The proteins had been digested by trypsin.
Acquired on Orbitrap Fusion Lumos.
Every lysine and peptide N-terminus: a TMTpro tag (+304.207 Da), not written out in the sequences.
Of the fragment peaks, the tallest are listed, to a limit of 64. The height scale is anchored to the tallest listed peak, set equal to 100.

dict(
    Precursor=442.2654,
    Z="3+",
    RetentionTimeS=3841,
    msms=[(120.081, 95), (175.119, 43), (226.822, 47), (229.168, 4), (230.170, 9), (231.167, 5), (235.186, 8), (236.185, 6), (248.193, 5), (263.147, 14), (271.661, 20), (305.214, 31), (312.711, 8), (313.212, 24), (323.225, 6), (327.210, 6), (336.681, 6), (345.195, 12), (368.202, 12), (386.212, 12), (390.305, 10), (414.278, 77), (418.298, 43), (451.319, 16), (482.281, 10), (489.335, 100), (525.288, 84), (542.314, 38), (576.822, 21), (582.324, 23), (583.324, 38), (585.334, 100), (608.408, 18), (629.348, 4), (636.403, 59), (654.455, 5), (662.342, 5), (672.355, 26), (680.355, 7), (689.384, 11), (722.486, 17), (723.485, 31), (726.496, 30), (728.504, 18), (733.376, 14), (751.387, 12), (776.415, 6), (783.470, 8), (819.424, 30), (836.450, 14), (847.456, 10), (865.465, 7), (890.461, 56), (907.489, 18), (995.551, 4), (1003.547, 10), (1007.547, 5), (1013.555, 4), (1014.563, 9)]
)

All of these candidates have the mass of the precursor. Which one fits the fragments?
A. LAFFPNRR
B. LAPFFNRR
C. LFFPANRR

Candidate A. Matched b and y ions per candidate: 11 for A, 5 for B and 3 for C.

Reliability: 0.98
Fragment assignments: {"imm F": 120.08, "y1": 175.12, "y4-NH3 2+": 263.15, "y4 2+": 271.66, "whole tag": 305.21, "y5-NH3 2+": 336.68, "y5 2+": 345.20, "internal-PNR": 368.20, "a1": 390.31, "b1": 418.30, "b2": 489.34, "y4-NH3": 525.29, "y4": 542.31, "a3": 608.41, "b3": 636.40, "y5-NH3": 672.36, "y5": 689.38, "b4": 783.47, "y6-NH3": 819.42, "y6": 836.45, "y7-NH3": 890.46, "y7": 907.49}